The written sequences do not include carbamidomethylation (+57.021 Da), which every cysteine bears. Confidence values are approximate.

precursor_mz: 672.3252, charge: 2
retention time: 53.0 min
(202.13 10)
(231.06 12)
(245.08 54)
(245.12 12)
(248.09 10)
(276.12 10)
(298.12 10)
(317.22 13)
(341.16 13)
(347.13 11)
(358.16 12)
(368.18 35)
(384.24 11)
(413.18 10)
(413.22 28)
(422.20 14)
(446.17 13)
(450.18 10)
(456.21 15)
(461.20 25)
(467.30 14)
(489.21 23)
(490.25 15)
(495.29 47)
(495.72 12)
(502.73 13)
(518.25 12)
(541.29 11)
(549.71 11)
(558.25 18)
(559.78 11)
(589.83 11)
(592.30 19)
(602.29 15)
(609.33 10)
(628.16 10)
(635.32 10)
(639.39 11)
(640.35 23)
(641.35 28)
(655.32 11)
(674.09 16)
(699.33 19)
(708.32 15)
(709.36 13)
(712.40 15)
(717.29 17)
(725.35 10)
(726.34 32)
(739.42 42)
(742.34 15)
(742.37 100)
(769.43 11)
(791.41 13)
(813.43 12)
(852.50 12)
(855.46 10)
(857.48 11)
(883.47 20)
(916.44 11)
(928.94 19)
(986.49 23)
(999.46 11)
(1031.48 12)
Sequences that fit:
1. DELPFPAINVND - very high
PTMs: none; Chemical formula: C60H90N14O21; Calculated mass: 1342.6405 Da; Precursor error: -3.5 ppm; Cleavages seen: 6 of 11; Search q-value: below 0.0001; From protein: Adenosylhomocysteinase (ahcY, Q9ABH0); Protein's organism: Caulobacter vibrioides; Residues the ladder does not order: D1-E2, P4-F5, A7-I8, N9-V10, N11-D12
Annotated peaks: y2 248.09 | y4 461.20 | y7 742.37 | y9 986.49 | b2 245.08 | b3 358.16 | b5 602.29 | b6 699.33 | b8 883.47 | y2-17 231.06 | y7-17 725.35 | a8 855.46 | internal PFPA 413.22 | internal PFPAIN 640.35

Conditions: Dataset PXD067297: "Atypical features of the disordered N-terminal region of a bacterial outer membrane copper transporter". The sample material stems from Caulobacter vibrioides NA1000. Protease: trypsin. The experiment used timsTOF Pro as its mass spectrometer.